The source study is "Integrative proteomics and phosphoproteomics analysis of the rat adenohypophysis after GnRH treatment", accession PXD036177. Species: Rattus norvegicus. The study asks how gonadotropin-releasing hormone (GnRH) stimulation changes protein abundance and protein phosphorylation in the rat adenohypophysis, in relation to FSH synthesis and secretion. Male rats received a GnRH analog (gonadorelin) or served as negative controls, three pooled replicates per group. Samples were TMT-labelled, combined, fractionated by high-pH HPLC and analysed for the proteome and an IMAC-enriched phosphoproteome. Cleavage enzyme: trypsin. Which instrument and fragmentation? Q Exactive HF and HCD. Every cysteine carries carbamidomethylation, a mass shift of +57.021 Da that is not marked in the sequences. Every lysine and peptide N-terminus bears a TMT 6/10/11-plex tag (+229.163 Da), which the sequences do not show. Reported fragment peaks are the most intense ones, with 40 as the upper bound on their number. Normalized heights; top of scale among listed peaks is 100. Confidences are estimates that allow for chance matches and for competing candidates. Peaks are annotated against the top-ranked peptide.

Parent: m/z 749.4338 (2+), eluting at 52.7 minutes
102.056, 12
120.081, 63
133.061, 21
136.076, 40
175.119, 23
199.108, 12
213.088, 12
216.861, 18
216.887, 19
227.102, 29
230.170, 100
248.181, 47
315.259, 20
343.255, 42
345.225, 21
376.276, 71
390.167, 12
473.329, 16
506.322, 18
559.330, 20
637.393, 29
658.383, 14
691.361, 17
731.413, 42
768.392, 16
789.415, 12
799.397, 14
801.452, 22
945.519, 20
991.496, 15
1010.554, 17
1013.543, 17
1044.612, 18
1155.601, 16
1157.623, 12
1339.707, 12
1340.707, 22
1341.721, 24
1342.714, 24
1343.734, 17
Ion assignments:
230.170,intact tag
376.276,y1
120.081,imm. F
343.255,b1
315.259,a1
1155.601,y7
658.383,b3
789.415,b4
102.056,imm. E
Putative IDs: {"LWEMFSVK": "98%"}
Molecular formula: C66[13C]8H114N12[15N]2O16S
Theoretical neutral mass: 1496.8467 Da
Precursor error: +4.2 ppm
Share of listed intensity explained: 35%
Bonds covered: 4 of 7
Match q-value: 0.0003
Protein: Potassium channel tetramerisation domain containing 12b (Kctd12b, A0A8I6A7D3)
Measured neutral mass: 1496.853 Da